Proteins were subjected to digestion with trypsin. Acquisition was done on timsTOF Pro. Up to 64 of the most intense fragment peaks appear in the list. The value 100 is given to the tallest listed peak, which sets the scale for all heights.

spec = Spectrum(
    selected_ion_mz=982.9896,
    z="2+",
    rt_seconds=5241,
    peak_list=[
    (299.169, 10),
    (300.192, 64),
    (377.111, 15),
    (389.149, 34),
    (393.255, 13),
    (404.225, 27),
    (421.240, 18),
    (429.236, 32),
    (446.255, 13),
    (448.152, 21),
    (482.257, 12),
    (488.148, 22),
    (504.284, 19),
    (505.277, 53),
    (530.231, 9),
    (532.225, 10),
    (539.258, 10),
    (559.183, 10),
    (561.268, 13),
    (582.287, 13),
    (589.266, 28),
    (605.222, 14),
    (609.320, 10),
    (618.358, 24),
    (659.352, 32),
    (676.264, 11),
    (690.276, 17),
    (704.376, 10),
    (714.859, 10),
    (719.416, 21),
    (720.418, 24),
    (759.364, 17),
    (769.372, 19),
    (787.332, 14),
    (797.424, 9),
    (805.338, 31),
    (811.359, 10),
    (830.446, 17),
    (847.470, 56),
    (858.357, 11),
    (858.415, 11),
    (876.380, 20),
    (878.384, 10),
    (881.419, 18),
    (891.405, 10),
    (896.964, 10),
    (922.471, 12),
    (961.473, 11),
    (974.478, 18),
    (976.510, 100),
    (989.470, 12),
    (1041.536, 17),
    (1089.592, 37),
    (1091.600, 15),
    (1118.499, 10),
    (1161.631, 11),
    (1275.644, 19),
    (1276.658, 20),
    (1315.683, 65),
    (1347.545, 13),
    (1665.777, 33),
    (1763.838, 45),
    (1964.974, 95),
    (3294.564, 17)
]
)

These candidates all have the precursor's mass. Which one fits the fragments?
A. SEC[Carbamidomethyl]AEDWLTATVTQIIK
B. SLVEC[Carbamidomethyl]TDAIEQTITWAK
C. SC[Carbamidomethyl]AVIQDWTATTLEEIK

Choice B, SLVEC[Carbamidomethyl]TDAIEQTITWAK.

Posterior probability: 0.99
Peaks accounted for:
m/z 300.192: b3
m/z 377.111: internal C[Carbamidomethyl]TD
m/z 389.149: internal VEC[Carbamidomethyl]
m/z 404.225: y3
m/z 429.236: b4
m/z 448.152: internal C[Carbamidomethyl]TDA
m/z 505.277: y4
m/z 561.268: a5
m/z 589.266: b5
m/z 618.358: y5
m/z 719.416: y6
m/z 787.332: b7-H2O
m/z 805.338: b7
m/z 830.446: y7-NH3
m/z 847.470: y7
m/z 858.357: b8-H2O
m/z 876.380: b8
m/z 974.478: precursor-NH3 2+
m/z 976.510: y8
m/z 989.470: b9
m/z 1089.592: y9
m/z 1118.499: b10
m/z 1275.644: y11
m/z 1665.777: y14
m/z 1964.974: precursor